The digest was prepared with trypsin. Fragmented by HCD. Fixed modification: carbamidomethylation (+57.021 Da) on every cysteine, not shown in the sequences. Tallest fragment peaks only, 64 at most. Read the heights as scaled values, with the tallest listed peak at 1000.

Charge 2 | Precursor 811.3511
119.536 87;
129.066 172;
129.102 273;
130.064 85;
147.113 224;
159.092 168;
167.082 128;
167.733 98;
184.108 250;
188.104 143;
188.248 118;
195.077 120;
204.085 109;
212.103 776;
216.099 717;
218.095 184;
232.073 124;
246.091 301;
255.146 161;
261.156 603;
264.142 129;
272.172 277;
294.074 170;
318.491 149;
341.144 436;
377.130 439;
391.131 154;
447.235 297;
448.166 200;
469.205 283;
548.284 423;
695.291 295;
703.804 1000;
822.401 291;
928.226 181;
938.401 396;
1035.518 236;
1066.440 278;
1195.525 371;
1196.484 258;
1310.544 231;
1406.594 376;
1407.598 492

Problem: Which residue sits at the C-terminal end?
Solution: Lysine, symbol K.

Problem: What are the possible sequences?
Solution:
- TNPNEQTCETWNK (prob. 99%)

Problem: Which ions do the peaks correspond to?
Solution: 129.102 y1-H2O, 147.113 y1, 159.092 W immonium, 184.108 NP-CO internal, 188.104 a2, 212.103 NP internal, 216.099 b2, 261.156 y2, 341.144 PNE internal, 391.131 TCE internal, 447.235 y3, 469.205 PNEQ internal, 548.284 y4, 695.291 y11-NH3²⁺, 703.804 y11²⁺, 938.401 y7, 1406.594 y11, 1407.598 y11+i